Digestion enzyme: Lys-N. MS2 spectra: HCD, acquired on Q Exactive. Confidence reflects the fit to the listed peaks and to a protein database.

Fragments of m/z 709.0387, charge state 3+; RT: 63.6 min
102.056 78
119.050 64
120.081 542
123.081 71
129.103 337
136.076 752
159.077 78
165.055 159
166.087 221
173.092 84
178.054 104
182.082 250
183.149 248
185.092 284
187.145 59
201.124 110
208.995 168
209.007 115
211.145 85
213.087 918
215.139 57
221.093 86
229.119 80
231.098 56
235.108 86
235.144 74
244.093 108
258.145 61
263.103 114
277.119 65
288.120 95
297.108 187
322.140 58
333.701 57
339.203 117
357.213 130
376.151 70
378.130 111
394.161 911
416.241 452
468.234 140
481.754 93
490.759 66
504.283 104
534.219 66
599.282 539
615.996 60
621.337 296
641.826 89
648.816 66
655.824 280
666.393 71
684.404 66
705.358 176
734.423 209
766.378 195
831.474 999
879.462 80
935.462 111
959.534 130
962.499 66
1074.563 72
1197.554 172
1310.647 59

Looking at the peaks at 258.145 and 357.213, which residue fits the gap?
They sit 99.068 apart, and that matches valine (V) (residue mass 99.068).

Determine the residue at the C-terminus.
That is phenylalanine (F).

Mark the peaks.
166.087 [y1], 621.337 [y5], 734.423 [y6], 831.474 [y7], 416.241 [y7^2], 959.534 [y9], 1074.563 [y10], 258.145 [b2], 357.213 [b3], 504.283 [b4], 766.378 [b6], 879.462 [b7], 490.759 [b8^2], 277.119 [y2-H2O], 339.203 [b3-H2O], 962.499 [b8-H2O], 481.754 [b8-H2O^2], 102.056 [a1], 244.093 [int. ADG], 288.120 [int. TAD], 666.393 [int. PLGRIE], 120.081 [immonium F]

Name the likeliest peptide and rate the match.
(ac)-SKVFFDITADGAPLGRIEF 98%

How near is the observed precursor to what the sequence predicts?
A theoretical m/z of 709.0370 puts the error at +2.4 ppm.

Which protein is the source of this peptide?
peptidylprolyl isomerase (A0A1I8I3L9), residues 2 to 20; it is shared, with other genes numbering 4.